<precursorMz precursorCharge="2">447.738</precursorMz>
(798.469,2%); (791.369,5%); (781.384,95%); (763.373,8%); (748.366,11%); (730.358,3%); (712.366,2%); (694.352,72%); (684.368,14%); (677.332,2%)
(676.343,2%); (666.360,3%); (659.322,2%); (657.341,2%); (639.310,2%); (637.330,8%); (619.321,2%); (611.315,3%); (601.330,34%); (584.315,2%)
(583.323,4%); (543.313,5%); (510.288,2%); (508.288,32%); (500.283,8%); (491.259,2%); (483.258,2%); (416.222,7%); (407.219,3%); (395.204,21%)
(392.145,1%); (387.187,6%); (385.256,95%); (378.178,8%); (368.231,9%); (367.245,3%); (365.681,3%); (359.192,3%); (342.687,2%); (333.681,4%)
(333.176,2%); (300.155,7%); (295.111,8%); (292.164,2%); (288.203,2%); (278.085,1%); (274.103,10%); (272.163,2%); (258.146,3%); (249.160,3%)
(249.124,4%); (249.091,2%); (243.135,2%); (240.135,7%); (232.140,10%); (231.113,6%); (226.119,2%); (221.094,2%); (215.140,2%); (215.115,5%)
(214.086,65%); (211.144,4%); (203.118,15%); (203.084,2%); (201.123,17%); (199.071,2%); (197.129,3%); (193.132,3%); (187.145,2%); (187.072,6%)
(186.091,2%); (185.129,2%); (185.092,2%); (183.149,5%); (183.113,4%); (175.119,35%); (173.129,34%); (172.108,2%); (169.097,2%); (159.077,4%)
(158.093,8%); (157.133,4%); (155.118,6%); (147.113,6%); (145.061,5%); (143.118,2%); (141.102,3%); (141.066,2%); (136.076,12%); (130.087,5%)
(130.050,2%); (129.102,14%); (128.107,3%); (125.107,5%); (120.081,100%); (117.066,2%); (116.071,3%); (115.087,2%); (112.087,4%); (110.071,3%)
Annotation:
* 112.09 = imm(R-NH3)
* 117.07 = int SG-CO
* 136.08 = imm(Y)
* 145.06 = int SG
* 158.09 = y1-NH3
* 159.08 = int GE-CO
* 173.13 = a2
* 175.12 = y1
* 183.11 = b2-H2O
* 187.07 = int GE
* 201.12 = b2
* 215.12 = y2-NH3
* 215.14 = int EL-CO
* 221.09 = int YG
* 232.14 = y2
* 240.14 = b3-H2O
* 243.14 = int EL
* 258.15 = b3
* 274.10 = int SGE
* 300.16 = int GEL
* 359.19 = a4
* 378.18 = y3-NH3
* 387.19 = b4
* 395.20 = y3
* 491.26 = y4-NH3
* 508.29 = y4
* 619.32 = y5-H2O
* 637.33 = y5
* 676.34 = y6-H2O
* 677.33 = y6-NH3
* 694.35 = y6
* 763.37 = y7-H2O
* 781.38 = y7
Putative peptide: LSGELYGR, probability 0.99
Formula: C39H63N11O13 | Calculated monoisotopic mass: 893.4607 Da | Matched intensity: 45% | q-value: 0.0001 | Species: Homo sapiens | Observed mass: 893.461 Da | Order not shown by the fragments: none

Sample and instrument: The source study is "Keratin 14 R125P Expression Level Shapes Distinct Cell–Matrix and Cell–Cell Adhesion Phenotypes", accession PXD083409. Sample source (organism): Homo sapiens. Conditions of this sample: material: integrin adhesion complexes from keratinocytes; time: 72 h culture; extract: DTBP-crosslinked integrin adhesion complex isolation, in-gel trypsin digestion. The digesting enzyme was trypsin. The experiment used Q Exactive HF as its mass spectrometer.